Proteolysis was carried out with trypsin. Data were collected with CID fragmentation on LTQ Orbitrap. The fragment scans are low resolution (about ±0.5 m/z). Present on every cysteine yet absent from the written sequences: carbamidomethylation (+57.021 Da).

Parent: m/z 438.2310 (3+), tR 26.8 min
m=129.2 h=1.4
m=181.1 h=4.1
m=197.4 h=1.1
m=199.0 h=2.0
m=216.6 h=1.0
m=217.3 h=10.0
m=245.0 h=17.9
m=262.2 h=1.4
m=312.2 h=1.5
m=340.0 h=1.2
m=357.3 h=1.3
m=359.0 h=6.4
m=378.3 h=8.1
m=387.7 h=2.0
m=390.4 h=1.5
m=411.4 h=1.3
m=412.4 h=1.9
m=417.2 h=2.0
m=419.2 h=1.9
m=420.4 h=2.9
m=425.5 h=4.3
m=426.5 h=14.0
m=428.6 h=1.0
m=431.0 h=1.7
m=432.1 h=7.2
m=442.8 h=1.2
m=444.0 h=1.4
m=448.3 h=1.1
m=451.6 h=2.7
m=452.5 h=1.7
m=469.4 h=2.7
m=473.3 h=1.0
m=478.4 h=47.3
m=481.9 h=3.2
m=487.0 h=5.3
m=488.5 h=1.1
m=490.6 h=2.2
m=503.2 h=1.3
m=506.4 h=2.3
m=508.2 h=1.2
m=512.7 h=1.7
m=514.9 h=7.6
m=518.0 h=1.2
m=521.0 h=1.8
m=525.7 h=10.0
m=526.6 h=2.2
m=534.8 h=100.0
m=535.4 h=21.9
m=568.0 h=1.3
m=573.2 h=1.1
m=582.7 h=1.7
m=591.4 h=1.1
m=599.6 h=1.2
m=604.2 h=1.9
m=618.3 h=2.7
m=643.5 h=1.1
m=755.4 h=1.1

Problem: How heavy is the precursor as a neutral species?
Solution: Using (m/z − 1.00728) × 3, the mass is 1311.671 Da.

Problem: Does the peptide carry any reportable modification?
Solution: Modifications to report: none.

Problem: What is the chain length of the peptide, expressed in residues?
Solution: It has 12 residues.

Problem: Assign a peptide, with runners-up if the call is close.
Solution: DELSIHDLATAK
Confidence: confident

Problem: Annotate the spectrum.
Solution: 217.3 = a2, 245.0 = b2, 378.3 = y7++, 469.4 = y9-H2O++, 478.4 = y9++, 525.7 = y10-H2O++, 534.8 = y10++, 618.3 = y6

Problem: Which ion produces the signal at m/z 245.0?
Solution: The peak at m/z 245.0 belongs to b2, i.e. the first 2 residues (DE), charge 1+.

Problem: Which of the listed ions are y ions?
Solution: y6, y7, y9 and y10.

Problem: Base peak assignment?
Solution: The signal at m/z 534.8 is annotated y10++: the last 10 residues (LSIHDLATAK), charge 2+.

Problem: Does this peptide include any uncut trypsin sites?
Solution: It has none.